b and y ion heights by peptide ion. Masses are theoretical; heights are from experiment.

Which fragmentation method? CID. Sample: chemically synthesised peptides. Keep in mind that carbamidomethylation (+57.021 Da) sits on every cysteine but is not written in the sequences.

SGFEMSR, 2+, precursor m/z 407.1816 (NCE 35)
[
    145.061 9 b2
    175.119 5 y1
    262.151 20 y2
    292.129 31 b3
    335.155 100 y5^2+
    363.666 4 y6^2+
    393.191 57 y3
    421.172 15 b4
    522.234 86 y4
    552.212 8 b5
    639.244 3 b6
    669.302 36 y5
    726.324 6 y6
]

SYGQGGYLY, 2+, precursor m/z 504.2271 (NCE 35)
[
    182.081 87 y1
    251.103 1 b2
    295.165 12 y2
    436.183 4 b4
    458.229 2 y3
    493.204 1 b5
    515.250 3 y4
    550.226 2 b6
    572.271 4 y5
    700.330 1 y6
    713.289 11 b7
    757.352 1 y7
    826.373 100 b8
]

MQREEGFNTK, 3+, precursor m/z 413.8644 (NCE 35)
[
    147.113 1 y1
    208.607 1 b3^2+
    248.160 1 y2
    255.140 2 y4^2+
    260.106 7 b2
    273.129 3 b4^2+
    283.650 1 y5^2+
    337.650 13 b5^2+
    348.172 1 y6^2+
    362.203 5 y3
    366.161 3 b6^2+
    439.695 1 b7^2+
    490.743 75 y8^2+
    496.716 2 b8^2+
    509.272 4 y4
    547.240 23 b9^2+
    554.773 100 y9^2+
    566.293 22 y5
    674.293 1 b5
    695.336 2 y6
    731.314 1 b6
    824.378 1 y7
    878.383 1 b7
    980.480 1 y8
    992.425 1 b8
]

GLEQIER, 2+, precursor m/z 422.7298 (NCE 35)
[
    171.113 39 b2
    175.119 26 y1
    273.156 1 y4^2+
    300.155 19 b3
    304.162 45 y2
    337.677 60 y5^2+
    394.219 15 y6^2+
    417.246 29 y3
    428.214 1 b4
    541.298 20 b5
    545.304 62 y4
    670.341 16 b6
    674.347 100 y5
    787.431 1 y6
]

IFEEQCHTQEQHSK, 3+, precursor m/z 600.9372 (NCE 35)
[
    186.106 1 y3^2+
    234.145 2 y2
    250.135 1 y4^2+
    261.160 8 b2
    371.204 1 y3
    390.202 1 b3
    429.209 1 y7^2+
    472.700 1 b7^2+
    497.739 1 y8^2+
    499.262 1 y4
    519.245 2 b4
    523.224 1 b8^2+
    577.754 4 y9^2+
    587.253 1 b9^2+
    628.305 1 y5
    641.783 3 y10^2+
    647.304 1 b5
    651.775 1 b10^2+
    706.305 14 y11^2+
    715.804 1 b11^2+
    756.363 1 y6
    770.826 100 y12^2+
    784.333 1 b12^2+
    807.334 1 b6
    827.849 1 b13^2+
    844.360 34 y13^2+
    857.411 1 y7
    944.393 1 b7
    994.470 1 y8
    1045.441 1 b8
    1154.501 1 y9
    1173.499 1 b9
    1302.542 1 b10
    1430.600 1 b11
]

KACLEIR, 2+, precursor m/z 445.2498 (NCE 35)
[
    175.119 9 y1
    200.139 5 b2
    237.131 1 b4^2+
    288.203 31 y2
    301.652 1 b5^2+
    345.684 5 y5^2+
    358.194 1 b6^2+
    360.170 3 b3
    381.202 2 y6^2+
    417.246 21 y3
    473.254 2 b4
    530.330 23 y4
    602.297 15 b5
    690.360 67 y5
    715.381 8 b6
    761.397 100 y6
]

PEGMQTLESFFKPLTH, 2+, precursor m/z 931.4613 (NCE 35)
[
    284.124 10 b3
    370.208 4 y3
    415.165 10 b4
    467.261 100 y4
    543.223 28 b5
    553.287 3 y9^2+
    595.356 42 y5
    644.271 10 b6
    660.353 7 y11^2+
    698.334 4 b12^2+
    724.383 10 y12^2+
    742.425 47 y6
    746.861 6 b13^2+
    757.355 23 b7
    789.903 10 y13^2+
    803.403 8 b14^2+
    853.927 6 b15^2+
    882.935 16 y15^2+
    886.398 53 b8
    889.493 39 y7
    973.430 18 b9
    976.525 74 y8
    1105.568 63 y9
    1120.498 15 b10
    1218.652 37 y10
    1267.566 33 b11
    1319.699 39 y11
    1395.661 67 b12
    1447.758 13 y12
    1492.714 2 b13
    1578.798 2 y13
    1605.798 18 b14
    1635.820 4 y14
    1706.846 33 b15
    1764.863 1 y15
]

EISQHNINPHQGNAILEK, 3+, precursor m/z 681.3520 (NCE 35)
[
    243.134 4 b2
    276.155 8 y2
    287.184 1 y5^2+
    298.145 1 b5^2+
    330.166 1 b3
    355.167 1 b6^2+
    389.239 18 y3
    411.709 2 b7^2+
    458.225 3 b4
    468.730 5 b8^2+
    502.324 7 y4
    505.275 38 y9^2+
    517.257 7 b9^2+
    553.801 100 y10^2+
    573.361 9 y5
    585.786 27 b10^2+
    595.283 47 b5
    610.823 28 y11^2+
    649.815 33 b11^2+
    667.365 18 y12^2+
    687.404 3 y6
    709.326 6 b6
    724.386 40 y13^2+
    735.348 5 b13^2+
    744.425 39 y7
    770.866 13 b14^2+
    792.916 73 y14^2+
    822.410 10 b7
    827.408 28 b15^2+
    872.484 41 y8
    883.950 19 b16^2+
    900.461 57 y16^2+
    936.453 28 b8
    948.472 38 b17^2+
    1009.543 6 y9
    1033.506 3 b9
    1106.595 10 y10
    1170.565 1 b10
    1220.638 2 y11
    1298.624 1 b11
    1333.722 1 y12
]

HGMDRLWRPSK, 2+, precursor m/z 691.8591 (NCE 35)
[
    195.088 2 b2
    234.145 2 y2
    299.132 2 b5^2+
    326.128 5 b3
    331.198 19 y3
    337.193 1 y5^2+
    355.674 2 b6^2+
    441.155 44 b4
    448.713 5 b7^2+
    471.785 45 y7^2+
    487.299 8 y4
    526.764 100 b8^2+
    529.299 3 y8^2+
    575.290 8 b9^2+
    597.256 17 b5
    618.806 88 b10^2+
    623.330 13 y10^2+
    673.378 63 y5
    710.340 6 b6
    786.462 13 y6
    896.420 12 b7
    942.563 39 y7
    1052.521 10 b8
    1057.590 3 y8
    1149.573 1 b9
    1188.631 1 y9
    1236.605 5 b10
    1245.652 1 y10
]

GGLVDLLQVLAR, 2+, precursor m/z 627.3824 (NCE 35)
[
    228.134 6 b3
    246.156 20 y2
    327.203 5 b4
    350.229 1 y6^2+
    359.240 17 y3
    442.230 9 b5
    458.309 32 y4
    464.285 7 y8^2+
    555.314 28 b6
    570.361 20 y10^2+
    586.367 100 y5
    668.398 65 b7
    699.451 24 y6
    796.456 23 b8
    812.535 11 y7
    895.525 14 b9
    927.562 24 y8
    1008.609 29 b10
    1026.631 4 y9
    1079.646 7 b11
    1139.715 1 y10
    1196.736 1 y11
]

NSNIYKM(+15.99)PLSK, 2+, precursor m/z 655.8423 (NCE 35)
[
    202.082 18 b2
    234.145 12 y2
    296.162 1 y5^2+
    316.125 23 b3
    347.229 3 y3
    360.210 1 y6^2+
    429.209 39 b4
    434.205 1 b7^2+
    441.741 3 y7^2+
    444.282 48 y4
    482.731 3 b8^2+
    498.283 5 y8^2+
    539.273 5 b9^2+
    555.305 50 y9^2+
    582.790 6 b10^2+
    591.317 40 y5
    592.273 20 b5
    598.821 22 y10^2+
    719.412 34 y6
    720.367 16 b6
    867.403 21 b7
    882.475 100 y7
    964.456 2 b8
    995.559 24 y8
    1077.540 18 b9
    1109.602 9 y9
    1164.572 9 b10
    1196.634 1 y10
]